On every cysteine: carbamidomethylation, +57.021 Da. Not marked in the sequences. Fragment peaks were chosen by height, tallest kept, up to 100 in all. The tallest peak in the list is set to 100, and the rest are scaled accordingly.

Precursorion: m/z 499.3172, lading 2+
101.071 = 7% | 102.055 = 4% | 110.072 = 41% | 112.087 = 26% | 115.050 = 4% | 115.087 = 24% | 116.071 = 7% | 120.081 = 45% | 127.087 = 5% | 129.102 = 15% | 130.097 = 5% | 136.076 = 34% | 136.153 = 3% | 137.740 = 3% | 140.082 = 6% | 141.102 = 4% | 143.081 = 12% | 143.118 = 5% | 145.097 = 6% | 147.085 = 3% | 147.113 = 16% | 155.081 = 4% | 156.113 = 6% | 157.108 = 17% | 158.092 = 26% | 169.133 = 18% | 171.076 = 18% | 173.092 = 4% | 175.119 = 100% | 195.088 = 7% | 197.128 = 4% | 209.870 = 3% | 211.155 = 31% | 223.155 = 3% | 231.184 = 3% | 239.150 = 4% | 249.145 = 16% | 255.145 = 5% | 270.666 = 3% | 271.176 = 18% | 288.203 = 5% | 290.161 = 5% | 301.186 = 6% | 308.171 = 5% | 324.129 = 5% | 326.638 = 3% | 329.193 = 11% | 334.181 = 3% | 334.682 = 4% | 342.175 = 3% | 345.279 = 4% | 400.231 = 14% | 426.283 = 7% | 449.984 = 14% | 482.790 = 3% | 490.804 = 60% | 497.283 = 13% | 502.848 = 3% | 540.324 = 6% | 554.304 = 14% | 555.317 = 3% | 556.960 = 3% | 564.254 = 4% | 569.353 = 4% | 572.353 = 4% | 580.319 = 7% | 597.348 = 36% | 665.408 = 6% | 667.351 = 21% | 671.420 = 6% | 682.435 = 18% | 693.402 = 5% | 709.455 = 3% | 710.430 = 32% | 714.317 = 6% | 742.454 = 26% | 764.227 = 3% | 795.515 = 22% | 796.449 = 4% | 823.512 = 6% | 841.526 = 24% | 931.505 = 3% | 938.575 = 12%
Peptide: RVAVNGLLR
Estimated probability: 0.99
Other candidates: none found
Modified residues: none
Elemental formula: C43H80N16O11
Error: +0.6 ppm
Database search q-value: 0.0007
Measured neutral mass: 996.620 Da
Order not fixed by the main ion series: none
Ion assignments: 175.119: y1; 490.804: parent-NH3²⁺; 597.348: b6; 710.430: b7; 742.454: y7; 112.087: imm. R-NH3; 158.092: y1-NH3; 841.526: y8; 795.515: a8; 682.435: a7; 271.176: y2-NH3; 157.108: y1-H2O; 580.319: b6-NH3; 426.283: b4; 671.420: y6; 823.512: b8; 540.324: b5; 693.402: b7-NH3; 288.203: y2; 572.353: y5; 239.150: b2-NH3; 569.353: a6; 342.175: int(AVNG); 270.666: b5²⁺

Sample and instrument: Material from Homo sapiens was analysed. Experimental condition: material: Dupuytren's cord explant tissue; clinical group: Dupuytren's disease. Protease for the digest: trypsin. Mass spectrometer used: Q Exactive.